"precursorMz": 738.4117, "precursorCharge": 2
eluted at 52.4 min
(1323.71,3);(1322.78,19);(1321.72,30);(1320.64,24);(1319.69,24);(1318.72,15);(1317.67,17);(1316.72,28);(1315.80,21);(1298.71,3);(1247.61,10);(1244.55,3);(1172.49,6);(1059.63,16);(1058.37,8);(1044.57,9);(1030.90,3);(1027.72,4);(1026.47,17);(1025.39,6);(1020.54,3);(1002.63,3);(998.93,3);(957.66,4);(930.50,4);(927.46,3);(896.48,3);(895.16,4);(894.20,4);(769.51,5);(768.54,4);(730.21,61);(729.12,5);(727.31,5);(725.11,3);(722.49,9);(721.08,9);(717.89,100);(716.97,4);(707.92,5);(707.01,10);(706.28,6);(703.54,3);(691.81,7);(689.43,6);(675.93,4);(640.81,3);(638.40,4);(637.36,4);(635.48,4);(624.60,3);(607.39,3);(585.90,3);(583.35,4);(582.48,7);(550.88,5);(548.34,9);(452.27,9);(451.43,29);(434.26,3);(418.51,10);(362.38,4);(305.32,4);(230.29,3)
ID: [+304.2071]-GASSTWMK[+304.2071] - highly likely, 95%
Mods: a TMTpro tag on the N-terminus and a TMTpro tag on K8 | Formula: C53[13C]14H108N12[15N]4O18S | Monoisotopic mass: 1474.8099 Da | Precursor mass error: -0.7 ppm | Share of listed intensity explained: 22% | Backbone bonds with an ion: 5 of 7 | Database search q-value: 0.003 | Species: Homo sapiens | Residues the ladder does not order: A2-S4
Explained peaks: 362.38 = b1; 434.26 = y1-17; 451.43 = y1; 452.27 = y1 isotope; 582.48 = y2; 583.35 = y2 isotope; 607.39 = b4; 730.21 = precursor-17^2; 768.54 = y3; 1026.47 = y6-17

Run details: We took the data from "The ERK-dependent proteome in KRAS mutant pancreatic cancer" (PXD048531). Material from Homo sapiens was analysed. The sample: material: cultured cells; health: pancreatic ductal adenocarcinoma (KRAS mutant); extract: total peptides (global proteome); multiplexed conditions: SCH772984 1 uM vs vehicle (DMSO), 1 h and 24 h; fraction: 16. The digesting enzyme was trypsin. Mass spectrometer: Orbitrap Fusion Lumos. Fragmentation method: CID. Expect fragment mass errors of up to 0.5 m/z.